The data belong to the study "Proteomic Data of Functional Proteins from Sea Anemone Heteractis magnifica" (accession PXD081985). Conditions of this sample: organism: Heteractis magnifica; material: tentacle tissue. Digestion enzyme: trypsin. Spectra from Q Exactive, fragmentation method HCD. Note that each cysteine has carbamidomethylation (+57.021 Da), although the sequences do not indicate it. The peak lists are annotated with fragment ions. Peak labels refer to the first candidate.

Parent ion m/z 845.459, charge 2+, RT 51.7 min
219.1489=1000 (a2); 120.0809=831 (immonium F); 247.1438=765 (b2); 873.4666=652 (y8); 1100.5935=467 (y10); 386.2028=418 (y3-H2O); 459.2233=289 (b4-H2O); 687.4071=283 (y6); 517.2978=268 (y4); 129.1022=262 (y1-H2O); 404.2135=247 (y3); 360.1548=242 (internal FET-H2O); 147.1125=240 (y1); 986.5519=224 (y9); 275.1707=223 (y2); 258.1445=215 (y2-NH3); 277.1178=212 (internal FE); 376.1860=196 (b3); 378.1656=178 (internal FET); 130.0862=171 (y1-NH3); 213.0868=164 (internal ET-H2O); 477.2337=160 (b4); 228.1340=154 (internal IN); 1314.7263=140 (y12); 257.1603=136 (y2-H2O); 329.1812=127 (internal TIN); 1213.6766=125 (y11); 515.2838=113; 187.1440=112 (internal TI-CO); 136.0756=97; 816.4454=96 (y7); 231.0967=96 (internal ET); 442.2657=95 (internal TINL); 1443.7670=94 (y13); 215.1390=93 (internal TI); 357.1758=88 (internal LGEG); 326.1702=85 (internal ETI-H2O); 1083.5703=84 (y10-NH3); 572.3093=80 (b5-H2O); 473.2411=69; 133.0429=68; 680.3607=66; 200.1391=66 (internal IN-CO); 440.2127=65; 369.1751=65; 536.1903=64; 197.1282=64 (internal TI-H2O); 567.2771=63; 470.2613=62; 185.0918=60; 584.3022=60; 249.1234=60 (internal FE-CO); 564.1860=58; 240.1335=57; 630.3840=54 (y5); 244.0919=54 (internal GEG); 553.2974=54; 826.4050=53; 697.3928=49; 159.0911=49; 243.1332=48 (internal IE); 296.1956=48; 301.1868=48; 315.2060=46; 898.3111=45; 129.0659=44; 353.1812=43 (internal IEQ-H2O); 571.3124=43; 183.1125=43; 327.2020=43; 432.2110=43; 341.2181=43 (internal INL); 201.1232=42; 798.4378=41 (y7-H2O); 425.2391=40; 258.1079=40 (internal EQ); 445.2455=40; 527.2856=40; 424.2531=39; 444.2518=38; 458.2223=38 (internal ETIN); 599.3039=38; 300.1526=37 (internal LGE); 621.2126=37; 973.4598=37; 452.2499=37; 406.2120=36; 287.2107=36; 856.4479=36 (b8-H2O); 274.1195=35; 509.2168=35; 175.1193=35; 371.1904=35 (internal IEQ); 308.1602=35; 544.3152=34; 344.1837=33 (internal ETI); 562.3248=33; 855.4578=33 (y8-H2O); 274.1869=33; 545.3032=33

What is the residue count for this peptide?
15 residues long.

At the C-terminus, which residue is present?
Lysine, i.e. K.

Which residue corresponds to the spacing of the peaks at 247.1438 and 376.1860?
They sit 129.0422 apart, and that matches glutamate (E) (residue mass 129.0426).

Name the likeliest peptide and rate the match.
VFETINLGEGLIEQK
Certainty: very high